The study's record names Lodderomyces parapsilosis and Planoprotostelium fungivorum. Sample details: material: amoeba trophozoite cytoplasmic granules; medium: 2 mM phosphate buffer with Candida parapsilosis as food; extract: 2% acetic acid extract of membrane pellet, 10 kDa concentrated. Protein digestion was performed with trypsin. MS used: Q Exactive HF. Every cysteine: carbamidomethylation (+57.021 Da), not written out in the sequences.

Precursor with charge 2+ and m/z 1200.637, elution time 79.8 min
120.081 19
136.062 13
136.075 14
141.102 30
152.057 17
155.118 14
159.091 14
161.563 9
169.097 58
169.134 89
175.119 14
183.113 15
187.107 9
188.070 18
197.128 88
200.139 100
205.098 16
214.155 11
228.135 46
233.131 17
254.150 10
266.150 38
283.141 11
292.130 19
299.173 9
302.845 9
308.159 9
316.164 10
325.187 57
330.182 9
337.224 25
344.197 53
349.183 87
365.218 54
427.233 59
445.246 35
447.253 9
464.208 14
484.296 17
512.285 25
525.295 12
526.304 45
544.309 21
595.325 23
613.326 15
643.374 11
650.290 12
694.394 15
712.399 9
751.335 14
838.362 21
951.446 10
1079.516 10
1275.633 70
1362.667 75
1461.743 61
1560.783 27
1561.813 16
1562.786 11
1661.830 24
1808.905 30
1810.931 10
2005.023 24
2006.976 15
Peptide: NLPAPVFTVVSPVQLSTWDSSR 0.99
Mods: none
Formula: C109H170N28O33
Matched intensity: 71%
Species: Planoprotostelium fungivorum
Precursor neutral mass: 2399.259 Da
Interpreted peaks: imm(F) at 120.081, int. PA-CO at 141.102, imm(W) at 159.091, int. PA at 169.097, int. PV-CO at 169.134, y(1)+ at 175.119, int. VS at 187.107, int. PV at 197.128, a(2)+ at 200.139, b(2)+ at 228.135, int. PAP at 266.150, b(3)-NH3+ at 308.159, b(3)+ at 325.187, int. PVF at 344.197, y(3)+ at 349.183, int. PAPV at 365.218, int. PVFT at 445.246, y(4)+ at 464.208, int. PAPVF at 512.285, int. PVFTV at 544.309, y(5)+ at 650.290, y(6)+ at 751.335, y(7)+ at 838.362, y(8)+ at 951.446, y(9)+ at 1079.516, y(11)+ at 1275.633, y(12)+ at 1362.667, y(13)+ at 1461.743, y(14)+ at 1560.783, y(15)+ at 1661.830, y(16)+ at 1808.905, y(18)+ at 2005.023